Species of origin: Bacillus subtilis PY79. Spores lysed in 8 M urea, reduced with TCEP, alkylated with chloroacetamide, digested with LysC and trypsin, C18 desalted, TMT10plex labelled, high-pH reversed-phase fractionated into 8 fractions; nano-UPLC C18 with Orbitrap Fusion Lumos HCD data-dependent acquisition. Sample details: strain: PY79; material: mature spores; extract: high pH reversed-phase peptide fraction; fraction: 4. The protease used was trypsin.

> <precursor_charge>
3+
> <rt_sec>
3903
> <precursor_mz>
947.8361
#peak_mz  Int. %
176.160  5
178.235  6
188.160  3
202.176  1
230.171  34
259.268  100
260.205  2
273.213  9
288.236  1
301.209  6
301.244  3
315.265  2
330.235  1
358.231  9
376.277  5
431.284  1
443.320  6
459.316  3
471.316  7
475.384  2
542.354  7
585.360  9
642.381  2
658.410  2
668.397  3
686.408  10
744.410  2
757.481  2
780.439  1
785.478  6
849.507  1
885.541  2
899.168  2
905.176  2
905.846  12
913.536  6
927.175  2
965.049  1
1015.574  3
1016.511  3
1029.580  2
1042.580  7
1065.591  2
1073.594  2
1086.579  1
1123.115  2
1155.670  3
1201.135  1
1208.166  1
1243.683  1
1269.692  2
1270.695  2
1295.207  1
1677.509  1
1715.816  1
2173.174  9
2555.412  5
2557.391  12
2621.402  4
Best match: [+229.1629]-AGINTVQELANK[+229.1629]TEEDM[+15.9949]M[+15.9949]K[+229.1629]
Confidence in the match: firm
Molecular formula: C111[13C]12H208N27[15N]3O41S2
Monoisotopic mass: 2840.4868 Da
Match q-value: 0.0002
Protein match: DNA-directed RNA polymerase subunit alpha (rpoA, P20429)
Precursor neutral mass: 2840.486 Da
Order not fixed by the main ion series: A10-K12, T13-D16
Peak annotations: 230.171 cleaved tag, 273.213 a1, 301.209 b1, 330.235 a2, 358.231 b2, 376.277 y1, 443.320 a3, 459.316 y2-CH4SO, 471.316 b3, 585.360 b4, 658.410 a5, 668.397 b5-H2O, 686.408 b5, 757.481 a6, 785.478 b6, 849.507 b12++, 885.541 a7, 913.536 b7, 1042.580 b8, 1086.579 b16++, 1155.670 b9